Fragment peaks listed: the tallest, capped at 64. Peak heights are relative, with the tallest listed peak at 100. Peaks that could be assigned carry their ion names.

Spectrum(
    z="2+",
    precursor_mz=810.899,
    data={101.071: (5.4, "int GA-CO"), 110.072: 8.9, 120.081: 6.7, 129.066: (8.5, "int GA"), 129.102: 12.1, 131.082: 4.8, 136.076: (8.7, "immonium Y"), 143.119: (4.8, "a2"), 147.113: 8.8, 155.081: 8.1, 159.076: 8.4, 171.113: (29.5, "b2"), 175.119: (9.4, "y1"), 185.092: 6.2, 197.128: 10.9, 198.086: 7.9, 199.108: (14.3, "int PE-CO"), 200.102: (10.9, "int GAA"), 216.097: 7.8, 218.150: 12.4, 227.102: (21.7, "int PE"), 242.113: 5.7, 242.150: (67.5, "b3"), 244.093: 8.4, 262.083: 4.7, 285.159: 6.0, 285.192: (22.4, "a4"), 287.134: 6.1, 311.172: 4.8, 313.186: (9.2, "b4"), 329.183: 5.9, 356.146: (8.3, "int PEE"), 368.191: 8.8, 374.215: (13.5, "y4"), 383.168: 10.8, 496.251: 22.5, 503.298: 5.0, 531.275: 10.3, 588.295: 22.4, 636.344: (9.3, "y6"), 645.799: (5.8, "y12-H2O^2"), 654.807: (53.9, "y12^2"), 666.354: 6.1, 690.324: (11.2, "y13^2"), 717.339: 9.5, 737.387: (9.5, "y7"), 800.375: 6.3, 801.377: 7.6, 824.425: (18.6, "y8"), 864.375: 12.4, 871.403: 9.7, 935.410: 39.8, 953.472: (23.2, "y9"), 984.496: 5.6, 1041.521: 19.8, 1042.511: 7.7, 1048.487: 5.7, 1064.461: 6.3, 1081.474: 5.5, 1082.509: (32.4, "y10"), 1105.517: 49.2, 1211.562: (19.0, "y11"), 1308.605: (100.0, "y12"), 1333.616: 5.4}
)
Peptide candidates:
#1 LGAAPEEESTYVAGAR (high, 99%)
Modified residues: none
Formula: C69H109N19O26
Monoisotopic mass: 1619.7791 Da
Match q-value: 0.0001
Neutral mass: 1619.783 Da

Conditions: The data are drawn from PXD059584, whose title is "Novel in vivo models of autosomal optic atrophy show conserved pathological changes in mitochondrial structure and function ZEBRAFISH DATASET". Sample origin: Danio rerio. Conditions of this sample: material: larval heads. Protease for the digest: trypsin. Tandem mass spectra were obtained on Q Exactive. Fragments with a clear isotope pattern were recalculated as singly charged ions.